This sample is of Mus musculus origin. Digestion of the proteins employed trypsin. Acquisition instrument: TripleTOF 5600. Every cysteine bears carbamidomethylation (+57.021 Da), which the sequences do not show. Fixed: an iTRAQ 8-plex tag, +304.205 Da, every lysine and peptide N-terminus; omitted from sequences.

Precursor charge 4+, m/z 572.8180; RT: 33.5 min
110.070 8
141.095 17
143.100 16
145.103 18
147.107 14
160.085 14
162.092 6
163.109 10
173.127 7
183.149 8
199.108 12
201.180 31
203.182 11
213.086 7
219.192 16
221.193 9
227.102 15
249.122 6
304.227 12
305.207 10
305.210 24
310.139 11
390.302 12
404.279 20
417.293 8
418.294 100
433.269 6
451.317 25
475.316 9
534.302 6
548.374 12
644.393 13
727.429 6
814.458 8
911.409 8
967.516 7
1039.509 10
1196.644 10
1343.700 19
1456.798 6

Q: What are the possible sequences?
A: LPETSLFETEETRK
Confidence: very strong

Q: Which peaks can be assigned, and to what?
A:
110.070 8 none
141.095 17 none
143.100 16 none
145.103 18 none
147.107 14 none
160.085 14 none
162.092 6 none
163.109 10 none
173.127 7 none
183.149 8 none
199.108 12 none
201.180 31 none
203.182 11 none
213.086 7 none
219.192 16 none
221.193 9 none
227.102 15 none
249.122 6 none
304.227 12 none
305.207 10 none
305.210 24 tag ion
310.139 11 none
390.302 12 a1
404.279 20 none
417.293 8 none
418.294 100 b1
433.269 6 none
451.317 25 y1
475.316 9 none
534.302 6 y6^2
548.374 12 none
644.393 13 b3
727.429 6 b4-18
814.458 8 b5-18
911.409 8 none
967.516 7 none
1039.509 10 none
1196.644 10 y7
1343.700 19 y8
1456.798 6 y9

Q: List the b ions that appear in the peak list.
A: b1 and b3.